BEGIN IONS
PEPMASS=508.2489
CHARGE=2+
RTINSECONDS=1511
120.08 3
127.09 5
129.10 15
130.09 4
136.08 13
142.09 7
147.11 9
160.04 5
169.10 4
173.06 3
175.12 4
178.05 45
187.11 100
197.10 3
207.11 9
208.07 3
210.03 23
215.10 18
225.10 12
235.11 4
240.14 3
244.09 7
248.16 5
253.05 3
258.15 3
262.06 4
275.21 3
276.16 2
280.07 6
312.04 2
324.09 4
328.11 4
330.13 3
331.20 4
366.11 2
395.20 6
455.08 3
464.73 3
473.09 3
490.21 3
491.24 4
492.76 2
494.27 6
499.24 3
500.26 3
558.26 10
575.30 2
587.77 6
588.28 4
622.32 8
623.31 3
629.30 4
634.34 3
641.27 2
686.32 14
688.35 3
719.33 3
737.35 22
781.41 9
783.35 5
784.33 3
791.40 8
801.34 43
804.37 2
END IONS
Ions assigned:
m/z 129.10: y1-H2O
m/z 130.09: y1-NH3
m/z 147.11: y1
m/z 197.10: a2
m/z 225.10: b2
m/z 258.15: y2-H2O
m/z 276.16: y2
m/z 328.11: b3
m/z 464.73: y8++
m/z 499.24: parent-H2O++
m/z 575.30: y5
m/z 641.27: b6
m/z 791.40: y7
Ranking:
1) SHCIAEVEK, strong
Modified residues: none
Theoretical neutral mass: 1014.4804 Da
Share of listed intensity explained: 13%
Bond coverage: 7 of 8
From protein: Albumin (ALB, P02769)
Position in protein: 310-318
Precursor neutral mass: 1014.483 Da

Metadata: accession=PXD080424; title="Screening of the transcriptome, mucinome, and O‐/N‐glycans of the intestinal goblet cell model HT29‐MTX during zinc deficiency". The biological material was derived from Homo sapiens. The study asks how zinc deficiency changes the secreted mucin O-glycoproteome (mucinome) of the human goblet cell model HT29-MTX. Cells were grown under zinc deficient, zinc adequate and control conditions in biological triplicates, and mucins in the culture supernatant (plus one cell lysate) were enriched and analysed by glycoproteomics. Enzyme used for proteolysis: trypsin. The spectra come from Orbitrap Eclipse, and fragmentation was by HCD.